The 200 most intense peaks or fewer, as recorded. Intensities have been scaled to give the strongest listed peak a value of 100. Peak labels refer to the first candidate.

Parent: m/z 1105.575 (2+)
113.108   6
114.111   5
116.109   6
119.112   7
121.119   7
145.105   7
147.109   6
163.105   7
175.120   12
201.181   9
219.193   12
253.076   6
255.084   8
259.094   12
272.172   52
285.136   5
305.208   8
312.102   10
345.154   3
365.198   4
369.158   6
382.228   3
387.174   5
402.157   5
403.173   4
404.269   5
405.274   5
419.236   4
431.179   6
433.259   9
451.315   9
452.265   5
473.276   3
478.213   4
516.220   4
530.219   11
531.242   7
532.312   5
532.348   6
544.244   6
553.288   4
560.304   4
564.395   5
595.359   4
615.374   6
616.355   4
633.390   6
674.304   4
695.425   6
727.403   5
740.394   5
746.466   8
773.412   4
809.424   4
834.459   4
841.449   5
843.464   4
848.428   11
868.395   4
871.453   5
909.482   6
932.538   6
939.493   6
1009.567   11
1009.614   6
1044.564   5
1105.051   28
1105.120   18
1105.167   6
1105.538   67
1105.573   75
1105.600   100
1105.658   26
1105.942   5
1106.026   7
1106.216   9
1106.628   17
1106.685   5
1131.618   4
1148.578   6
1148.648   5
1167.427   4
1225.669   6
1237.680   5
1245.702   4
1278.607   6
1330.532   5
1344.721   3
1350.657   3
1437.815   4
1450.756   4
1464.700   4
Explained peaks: 113.108 -> reporter ion, 114.111 -> reporter ion, 116.109 -> reporter ion, 119.112 -> reporter ion, 121.119 -> reporter ion, 175.120 -> y1, 272.172 -> y2, 405.274 -> a1, 431.179 -> int. TDVD, 532.348 -> b2, 615.374 -> b3-H2O, 616.355 -> b3-NH3, 633.390 -> b3, 746.466 -> b4, 773.412 -> y7-H2O, 848.428 -> y8, 932.538 -> b5, 1105.573 -> prec++, 1131.618 -> b7-NH3, 1148.648 -> b7, 1278.607 -> y12, 1344.721 -> b9-H2O, 1464.700 -> y13
Ranking: {"(itraq8)-QVTIWTDVDGVFSADPR": 0.99}
Chemical formula: C92[13C]7H152N25[15N]O31; Intensity explained: 29%; Backbone bonds with an ion: 8 of 16; Stretches of unproven order: Q1-V2, T6-D7, V8-D9, G10-D15

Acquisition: The sample derives from Arachis hypogaea. The proteins were cleaved with trypsin. Acquired on TripleTOF 5600.